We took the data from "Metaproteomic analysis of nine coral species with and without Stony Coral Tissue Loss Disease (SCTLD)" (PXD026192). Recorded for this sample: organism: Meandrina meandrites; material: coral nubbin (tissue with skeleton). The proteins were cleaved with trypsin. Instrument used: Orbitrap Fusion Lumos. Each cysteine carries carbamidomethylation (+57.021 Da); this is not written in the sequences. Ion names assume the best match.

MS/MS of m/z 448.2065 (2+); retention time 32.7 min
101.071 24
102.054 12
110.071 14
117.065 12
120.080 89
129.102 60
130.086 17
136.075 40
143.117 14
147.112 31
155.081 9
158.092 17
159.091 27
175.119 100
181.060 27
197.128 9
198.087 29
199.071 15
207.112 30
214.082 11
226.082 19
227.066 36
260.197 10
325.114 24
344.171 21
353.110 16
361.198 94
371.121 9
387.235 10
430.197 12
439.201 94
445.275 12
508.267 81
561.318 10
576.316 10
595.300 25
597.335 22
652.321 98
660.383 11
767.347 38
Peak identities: 175.119 -> y1, 361.198 -> y2, 508.267 -> y3, 595.300 -> y4, 652.321 -> y5, 767.347 -> y6, 158.092 -> y1-17, 344.171 -> y2-17, 226.082 -> b2-18, 227.066 -> b2-17, 371.121 -> b4-17, 101.071 -> a1, 439.201 -> precursor-18^2, 120.080 -> F immonium, 159.091 -> W immonium
Likeliest peptide: QDGSFWR (0.99)
Calculated monoisotopic mass: 894.3984 Da; Precursor error: +0.0 ppm; Cleavages seen: 6 of 6; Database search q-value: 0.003